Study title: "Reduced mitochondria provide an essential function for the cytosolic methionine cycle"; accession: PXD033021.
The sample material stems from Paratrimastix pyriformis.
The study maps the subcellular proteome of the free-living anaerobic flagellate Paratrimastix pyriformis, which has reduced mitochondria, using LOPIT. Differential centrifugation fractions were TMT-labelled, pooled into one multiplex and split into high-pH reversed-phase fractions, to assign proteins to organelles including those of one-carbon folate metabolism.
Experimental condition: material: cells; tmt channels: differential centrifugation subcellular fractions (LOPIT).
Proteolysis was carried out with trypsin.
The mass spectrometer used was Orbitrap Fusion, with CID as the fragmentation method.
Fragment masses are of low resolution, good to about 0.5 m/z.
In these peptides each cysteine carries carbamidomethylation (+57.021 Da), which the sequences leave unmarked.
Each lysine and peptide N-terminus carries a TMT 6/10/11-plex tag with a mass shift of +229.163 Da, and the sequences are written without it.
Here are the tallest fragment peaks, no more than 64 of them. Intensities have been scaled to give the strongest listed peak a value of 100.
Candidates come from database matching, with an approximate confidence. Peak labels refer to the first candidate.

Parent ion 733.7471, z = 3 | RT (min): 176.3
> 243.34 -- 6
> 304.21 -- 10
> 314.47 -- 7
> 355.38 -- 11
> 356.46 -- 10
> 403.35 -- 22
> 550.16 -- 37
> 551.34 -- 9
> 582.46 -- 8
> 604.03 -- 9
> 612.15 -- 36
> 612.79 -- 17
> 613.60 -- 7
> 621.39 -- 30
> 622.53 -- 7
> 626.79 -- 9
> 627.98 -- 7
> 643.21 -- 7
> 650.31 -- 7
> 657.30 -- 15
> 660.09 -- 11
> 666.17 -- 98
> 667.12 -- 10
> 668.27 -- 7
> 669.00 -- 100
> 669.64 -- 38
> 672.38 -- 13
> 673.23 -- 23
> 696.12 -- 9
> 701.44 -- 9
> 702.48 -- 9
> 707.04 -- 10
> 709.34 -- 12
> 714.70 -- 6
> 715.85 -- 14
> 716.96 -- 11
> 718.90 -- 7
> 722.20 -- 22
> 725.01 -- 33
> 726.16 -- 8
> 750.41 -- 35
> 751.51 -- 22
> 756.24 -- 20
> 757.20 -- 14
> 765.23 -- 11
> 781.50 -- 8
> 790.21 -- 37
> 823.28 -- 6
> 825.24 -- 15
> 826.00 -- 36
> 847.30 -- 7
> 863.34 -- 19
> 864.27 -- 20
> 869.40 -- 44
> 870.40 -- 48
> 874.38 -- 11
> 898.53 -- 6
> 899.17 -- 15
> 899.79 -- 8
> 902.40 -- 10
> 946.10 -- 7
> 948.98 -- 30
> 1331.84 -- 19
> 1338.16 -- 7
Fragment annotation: y2 at 304.21 | y3 at 403.35 | y4 at 550.16 | y4 M+1 at 551.34 | b9++ at 612.15 | y5 at 621.39 | y5 M+1 at 622.53 | y11++ at 666.17 | b10++ at 669.00 | y12++ at 722.20 | b11++ at 725.01 | y6 at 750.41 | y6 M+1 at 751.51 | b5 at 756.24 | b12++ at 790.21 | b13++ at 825.24 | y7 at 863.34 | b6 at 869.40 | y15-H2O++ at 870.40 | b14++ at 899.17 | b15++ at 948.98
Peptide: VLGQELPQEILQ[Deamidated]AFVER
Match probability: 99%
Modified residues: deamidation on Q12
Chemical formula: C97[13C]4H164N23[15N]O30
Explained intensity: 59%
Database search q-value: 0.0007
Neutral mass: 2198.219 Da